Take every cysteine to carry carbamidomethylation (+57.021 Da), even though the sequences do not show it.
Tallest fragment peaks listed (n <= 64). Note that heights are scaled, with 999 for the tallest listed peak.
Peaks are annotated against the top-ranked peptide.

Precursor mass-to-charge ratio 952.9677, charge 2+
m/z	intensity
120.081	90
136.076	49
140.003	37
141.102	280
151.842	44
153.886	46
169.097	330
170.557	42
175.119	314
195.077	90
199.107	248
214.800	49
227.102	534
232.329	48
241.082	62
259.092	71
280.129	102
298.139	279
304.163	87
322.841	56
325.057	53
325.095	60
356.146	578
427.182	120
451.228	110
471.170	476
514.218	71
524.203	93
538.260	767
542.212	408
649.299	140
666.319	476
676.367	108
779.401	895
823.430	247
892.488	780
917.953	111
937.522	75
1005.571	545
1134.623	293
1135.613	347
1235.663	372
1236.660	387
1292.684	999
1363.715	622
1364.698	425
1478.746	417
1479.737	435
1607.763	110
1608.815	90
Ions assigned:
120.081 → imm F
141.102 → a2
169.097 → b2
175.119 → y1
199.107 → int(PE-CO)
227.102 → int(PE)
241.082 → int(EE-H2O)
259.092 → int(EE)
280.129 → b3-H2O
298.139 → b3
304.163 → y2
356.146 → int(PEE)
427.182 → b4
451.228 → y3
471.170 → int(PEEN(deam))
524.203 → b5-H2O
538.260 → y4
542.212 → b5
649.299 → y5-NH3
666.319 → y5
779.401 → y6
892.488 → y7
1005.571 → y8
1134.623 → y9
1235.663 → y10
1236.660 → y10 iso1
1292.684 → y11
1363.715 → y12
1478.746 → y13
1479.737 → y13 iso1
Suggested sequence: APEEN(deam)AGTELLLQSFER, 0.99
Molecular formula: C82H129N21O31; Calculated monoisotopic mass: 1903.9163 Da; Organism: Homo sapiens

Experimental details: Source organism: Homo sapiens. Digestion of the proteins employed trypsin. Fragmentation was carried out by HCD.